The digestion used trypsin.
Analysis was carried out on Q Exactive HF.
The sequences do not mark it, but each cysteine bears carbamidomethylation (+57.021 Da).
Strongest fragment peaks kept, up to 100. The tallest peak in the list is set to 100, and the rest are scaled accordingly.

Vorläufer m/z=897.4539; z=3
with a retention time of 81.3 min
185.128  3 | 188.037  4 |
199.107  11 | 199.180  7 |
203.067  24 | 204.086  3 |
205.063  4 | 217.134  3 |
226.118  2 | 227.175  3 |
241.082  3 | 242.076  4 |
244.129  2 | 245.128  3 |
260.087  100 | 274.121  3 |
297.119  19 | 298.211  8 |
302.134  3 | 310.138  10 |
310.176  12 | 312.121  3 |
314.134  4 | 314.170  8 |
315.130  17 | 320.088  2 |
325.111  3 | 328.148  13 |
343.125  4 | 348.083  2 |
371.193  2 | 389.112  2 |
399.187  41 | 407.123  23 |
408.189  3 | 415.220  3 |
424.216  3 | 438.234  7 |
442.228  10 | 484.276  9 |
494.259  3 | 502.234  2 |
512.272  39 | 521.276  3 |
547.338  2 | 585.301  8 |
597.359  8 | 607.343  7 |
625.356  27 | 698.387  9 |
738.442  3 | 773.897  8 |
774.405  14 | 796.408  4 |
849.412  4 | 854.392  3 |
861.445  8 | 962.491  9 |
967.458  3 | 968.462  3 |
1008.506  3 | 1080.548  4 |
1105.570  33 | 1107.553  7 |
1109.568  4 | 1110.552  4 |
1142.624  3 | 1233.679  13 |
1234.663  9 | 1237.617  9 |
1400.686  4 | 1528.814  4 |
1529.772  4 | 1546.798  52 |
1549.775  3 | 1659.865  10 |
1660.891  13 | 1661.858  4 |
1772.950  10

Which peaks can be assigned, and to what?
260.087,b3
1546.798,y12
399.187,internal PTEA
512.272,internal PTEAI
1105.570,y8
625.356,internal PTEAII
203.067,b2
407.123,b4
774.405,y12++ iso1
1233.679,y9
328.148,internal PTE
310.176,y2
199.107,internal PT
442.228,internal PTDK
1772.950,y14
310.138,internal PTE-H2O
1659.865,y13
698.387,y5
314.170,internal EAI
298.211,internal AII
861.445,y6
773.897,y12++
585.301,y4
438.234,y3
199.180,internal II-CO
205.063,internal GM[Oxidation]
314.134,internal PTD
343.125,b4-CH4SO
242.076,b3-H2O
1529.772,y12-NH3
854.392,b9-CH4SO
1008.506,y7
302.134,internal TEA
217.134,internal PF-CO
408.189,internal PFY
245.128,internal PF
521.276,internal PFYL
185.128,internal AI
415.220,internal TEAI
227.175,internal II
1142.624,y19++
389.112,b4-H2O
244.129,internal DK

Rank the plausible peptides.
SDGM[Oxidation]PTEAIILPTDKPFYLFQYK, near certain, 99%

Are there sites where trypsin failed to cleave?
Missed sites: 0.

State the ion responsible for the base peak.
Identity of m/z 260.087: b3 - the first 3 residues (SDG), charge 1+.

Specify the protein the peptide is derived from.
MACPF domain-containing protein (DPMN_076564, A0A9D3YNB1), residues 474 to 496.

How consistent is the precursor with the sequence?
Since the calculated m/z is 897.4523, the error works out to +1.8 ppm.